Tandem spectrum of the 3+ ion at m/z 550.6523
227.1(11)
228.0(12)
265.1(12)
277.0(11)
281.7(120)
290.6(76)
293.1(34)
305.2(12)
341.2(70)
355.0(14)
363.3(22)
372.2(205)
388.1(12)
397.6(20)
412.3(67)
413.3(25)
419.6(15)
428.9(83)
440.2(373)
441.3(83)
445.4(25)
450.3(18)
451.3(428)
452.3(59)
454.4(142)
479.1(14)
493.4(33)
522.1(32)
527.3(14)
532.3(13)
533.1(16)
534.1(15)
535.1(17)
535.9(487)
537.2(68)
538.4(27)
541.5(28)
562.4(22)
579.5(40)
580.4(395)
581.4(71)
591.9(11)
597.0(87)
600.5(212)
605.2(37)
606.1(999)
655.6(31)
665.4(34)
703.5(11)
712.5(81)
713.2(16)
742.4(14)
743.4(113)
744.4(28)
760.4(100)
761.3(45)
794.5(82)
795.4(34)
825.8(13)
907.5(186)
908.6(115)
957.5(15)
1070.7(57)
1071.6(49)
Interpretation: ILNVPQELYEK[TMTpro] (very high, 99%)
PTMs: a TMTpro tag on K11
Molecular formula: C70[13C]7H125N15[15N]2O22
Calculated mass: 1648.9361 Da
Mass error: -0.6 ppm
Matched intensity: 86%
Backbone bonds with an ion: 8 of 10
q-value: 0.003
Protein match: Acetyl-CoA carboxylase 1 (ACACA, Q13085)
Residues: 278-288
Species: Homo sapiens
Residues the ladder does not order: P5-Q6
Explained peaks: 606.1 -> y7(2+); 535.9 -> b9(2+); 451.3 -> y1; 580.4 -> y2; 440.2 -> b4; 600.5 -> b10(2+); 372.2 -> y3(2+); 907.5 -> b8; 454.4 -> b8(2+); 908.6 -> b8 isotope; 743.4 -> y3; 760.4 -> y10-17(2+) or y10-18(2+); 597.0 -> y7-18(2+); 428.9 -> y4(2+); 441.3 -> b4 isotope; 794.5 -> b7; 712.5 -> y9(2+); 290.6 -> y2(2+); 581.4 -> y2 isotope; 341.2 -> b3; 412.3 -> a4; 452.3 -> y1 isotope; 1070.7 -> b9; 1071.6 -> b9 isotope; 665.4 -> b6; 795.4 -> b7 isotope; 493.4 -> y5(2+); 655.6 -> y8(2+); 744.4 -> y3 isotope; 445.4 -> b8-18(2+); 562.4 -> y2-18

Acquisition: The sample was sourced from Homo sapiens. Sample details: strain: HEK293A; material: cells; extract: streptavidin pulldown of biotinylated proteins; multiplexed conditions: Galphaq(Q209L)-TurboID, Galphaq(wild type)-TurboID, TurboID-CaaX control. enzyme=trypsin. MS instrument: Orbitrap Fusion | fragmentation: CID. Fragment masses are of low resolution, good to about 0.5 m/z.